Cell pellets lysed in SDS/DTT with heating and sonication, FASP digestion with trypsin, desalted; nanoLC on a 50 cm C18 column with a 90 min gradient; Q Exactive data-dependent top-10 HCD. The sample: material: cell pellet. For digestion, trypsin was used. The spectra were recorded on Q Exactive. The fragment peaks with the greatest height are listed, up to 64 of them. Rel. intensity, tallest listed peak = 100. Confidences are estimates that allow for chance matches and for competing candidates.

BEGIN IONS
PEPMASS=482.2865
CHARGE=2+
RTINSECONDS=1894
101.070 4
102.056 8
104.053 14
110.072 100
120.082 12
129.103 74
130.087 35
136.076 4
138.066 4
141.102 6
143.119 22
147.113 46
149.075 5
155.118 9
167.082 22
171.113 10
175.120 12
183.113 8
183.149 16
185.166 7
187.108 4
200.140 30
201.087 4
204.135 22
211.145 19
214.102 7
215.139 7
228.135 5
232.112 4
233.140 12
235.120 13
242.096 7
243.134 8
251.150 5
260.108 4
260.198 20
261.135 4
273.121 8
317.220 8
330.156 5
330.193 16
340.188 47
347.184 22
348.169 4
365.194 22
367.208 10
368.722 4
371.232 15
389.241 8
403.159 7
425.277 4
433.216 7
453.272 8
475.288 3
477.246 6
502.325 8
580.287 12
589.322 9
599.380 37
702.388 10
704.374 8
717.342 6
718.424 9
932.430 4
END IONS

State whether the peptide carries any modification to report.
Nope.

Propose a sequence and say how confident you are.
1) NLHPLEIK (confidence 99%)

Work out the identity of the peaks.
102.06 is E immonium | 110.07 is H immonium | 129.10 is y1-H2O | 130.09 is y1-NH3 | 147.11 is y1 | 183.15 is int PL-CO | 200.14 is a2 | 211.15 is int PL | 215.14 is int LE-CO | 228.14 is b2 | 235.12 is int HP | 243.13 is int LE | 251.15 is int LH | 260.20 is y2 | 340.19 is int PLE | 347.18 is b3-H2O | 348.17 is b3-NH3 | 365.19 is b3 | 368.72 is y6 2+ | 371.23 is y3-H2O | 389.24 is y3 | 453.27 is int PLEI | 477.25 is int HPLE | 502.33 is y4 | 599.38 is y5 | 704.37 is b6 | 718.42 is y6-H2O

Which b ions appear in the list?
b2, b3 and b6.

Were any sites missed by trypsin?
No.

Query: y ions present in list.
y1, y2, y3, y4, y5 and y6.